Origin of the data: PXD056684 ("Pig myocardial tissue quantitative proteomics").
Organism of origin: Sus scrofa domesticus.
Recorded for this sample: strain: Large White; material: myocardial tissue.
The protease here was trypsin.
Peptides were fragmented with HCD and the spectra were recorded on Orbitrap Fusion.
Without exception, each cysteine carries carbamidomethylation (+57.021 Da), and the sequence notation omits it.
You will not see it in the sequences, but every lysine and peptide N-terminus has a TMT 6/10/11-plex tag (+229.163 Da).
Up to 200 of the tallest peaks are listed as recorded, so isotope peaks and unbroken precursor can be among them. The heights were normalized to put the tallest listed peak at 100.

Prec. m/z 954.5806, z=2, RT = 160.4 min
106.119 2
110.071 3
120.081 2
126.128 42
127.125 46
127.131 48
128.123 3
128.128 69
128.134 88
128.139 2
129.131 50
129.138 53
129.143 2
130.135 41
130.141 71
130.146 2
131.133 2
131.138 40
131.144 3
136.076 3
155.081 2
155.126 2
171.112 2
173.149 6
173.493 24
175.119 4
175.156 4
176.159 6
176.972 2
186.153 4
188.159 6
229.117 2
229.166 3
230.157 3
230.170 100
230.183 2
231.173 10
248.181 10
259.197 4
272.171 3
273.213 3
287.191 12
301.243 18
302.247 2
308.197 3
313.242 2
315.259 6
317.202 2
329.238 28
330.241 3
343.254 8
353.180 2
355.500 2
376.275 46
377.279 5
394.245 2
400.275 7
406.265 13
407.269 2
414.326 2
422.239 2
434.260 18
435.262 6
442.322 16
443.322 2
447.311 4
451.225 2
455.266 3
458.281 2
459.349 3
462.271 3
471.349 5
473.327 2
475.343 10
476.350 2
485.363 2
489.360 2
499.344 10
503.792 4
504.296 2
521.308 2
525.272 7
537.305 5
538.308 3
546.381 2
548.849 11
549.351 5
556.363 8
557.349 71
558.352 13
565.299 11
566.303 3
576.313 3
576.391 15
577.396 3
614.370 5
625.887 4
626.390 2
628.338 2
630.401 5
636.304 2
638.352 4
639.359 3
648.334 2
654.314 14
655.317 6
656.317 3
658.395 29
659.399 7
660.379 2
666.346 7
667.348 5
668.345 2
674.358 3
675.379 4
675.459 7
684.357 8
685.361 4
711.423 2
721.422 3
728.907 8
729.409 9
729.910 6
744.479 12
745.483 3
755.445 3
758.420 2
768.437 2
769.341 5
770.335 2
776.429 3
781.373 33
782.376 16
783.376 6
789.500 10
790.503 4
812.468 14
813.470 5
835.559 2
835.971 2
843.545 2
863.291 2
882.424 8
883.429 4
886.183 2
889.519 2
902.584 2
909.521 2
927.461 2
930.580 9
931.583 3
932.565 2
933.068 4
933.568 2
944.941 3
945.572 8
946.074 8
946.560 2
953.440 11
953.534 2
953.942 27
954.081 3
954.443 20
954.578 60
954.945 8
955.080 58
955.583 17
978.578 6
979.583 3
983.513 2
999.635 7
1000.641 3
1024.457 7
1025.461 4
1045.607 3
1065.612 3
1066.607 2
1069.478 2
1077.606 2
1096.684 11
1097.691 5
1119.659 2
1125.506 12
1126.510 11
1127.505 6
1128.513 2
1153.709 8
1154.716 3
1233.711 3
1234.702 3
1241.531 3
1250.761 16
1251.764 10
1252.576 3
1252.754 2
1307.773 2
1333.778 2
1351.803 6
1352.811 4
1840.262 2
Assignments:
230.170	cleaved tag
128.134	reporter
557.349	b3
130.141	reporter
128.128	reporter
954.578	p²⁺
955.080	p²⁺+i
129.138	reporter
129.131	reporter
127.131	reporter
127.125	reporter
376.275	y1
126.128	reporter
130.135	reporter
131.138	reporter
658.395	b4
329.238	b1
301.243	a1
955.583	p²⁺+2i
1250.761	y10
442.322	b2
576.391	y3
812.468	b6
558.352	b3+i
1096.684	y8
548.849	y8²⁺
1251.764	y10+i
789.500	y5
231.173	cleaved tag+i
475.343	y2
1153.709	y9
945.572	p-H2O²⁺
946.074	p-H2O²⁺+i
659.399	b4+i
999.635	y7
675.459	y4
1351.803	y11
377.279	y1+i
630.401	a4
1097.691	y8+i
549.351	y8²⁺+i
813.470	b6+i
625.887	y10²⁺
1352.811	y11+i
790.503	y5+i
462.271	internal-PGPPI
330.241	b1+i
576.313	internal-PGPPIN
1233.711	b10
131.144	reporter
755.445	b5
308.197	internal-PPI
1000.641	y7+i
1154.716	y9+i
577.396	y3+i
128.123	reporter
414.326	a2
131.133	reporter
902.584	y6
909.521	b7
521.308	internal-PPINV
422.239	internal-PPIN
1119.659	b9
626.390	y10²⁺+i
129.143	reporter
353.180	internal-TPGP
302.247	a1+i
128.139	reporter
443.322	b2+i
130.146	reporter
476.350	y2+i
Top candidate: VLDTPGPPINVTVK (prob. 99%)
Mods: only the fixed ones
Chemical formula: C82[13C]8H152N18[15N]2O24
Monoisotopic mass: 1907.1497 Da
Error: -1.6 ppm
Intensity explained: 66%
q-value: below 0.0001
Precursor neutral mass: 1907.147 Da
Residues whose order the peaks leave open: none